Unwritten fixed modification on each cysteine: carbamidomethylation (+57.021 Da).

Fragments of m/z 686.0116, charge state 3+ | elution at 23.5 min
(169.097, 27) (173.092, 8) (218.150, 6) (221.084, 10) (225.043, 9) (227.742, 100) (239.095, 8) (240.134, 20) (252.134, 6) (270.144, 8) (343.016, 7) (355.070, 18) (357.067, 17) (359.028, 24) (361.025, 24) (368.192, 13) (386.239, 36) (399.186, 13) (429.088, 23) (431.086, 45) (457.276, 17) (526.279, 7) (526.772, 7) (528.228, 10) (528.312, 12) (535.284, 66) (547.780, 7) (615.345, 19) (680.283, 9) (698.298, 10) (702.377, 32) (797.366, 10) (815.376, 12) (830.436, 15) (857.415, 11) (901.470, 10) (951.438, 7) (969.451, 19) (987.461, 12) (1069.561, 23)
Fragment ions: 169.097 (internal-PA), 173.092 (b2), 218.150 (y2), 240.134 (internal-PAA), 252.134 (b3-H2O), 270.144 (b3), 368.192 (internal-PAAQ), 386.239 (y4), 399.186 (internal-PATE), 457.276 (y5), 526.279 (y12-H2O^2+), 526.772 (y12-NH3^2+), 528.228 (internal-PATEE), 528.312 (y6), 535.284 (y12^2+), 615.345 (y7), 702.377 (y8), 830.436 (y9), 901.470 (y10), 969.451 (b10-H2O), 987.461 (b10), 1069.561 (y12)
Peptide candidates: {"ATPATEESTVPAAQSSAAPAAK": 0.99}
Modifications: none | Formula: C86H142N24O34 | Monoisotopic mass: 2055.0120 Da | Stretches of unproven order: A1-T2, A4-V10, P11-A12, P19-A20, A21-K22

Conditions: Proteins were cut into peptides with trypsin. The fragments were produced by HCD.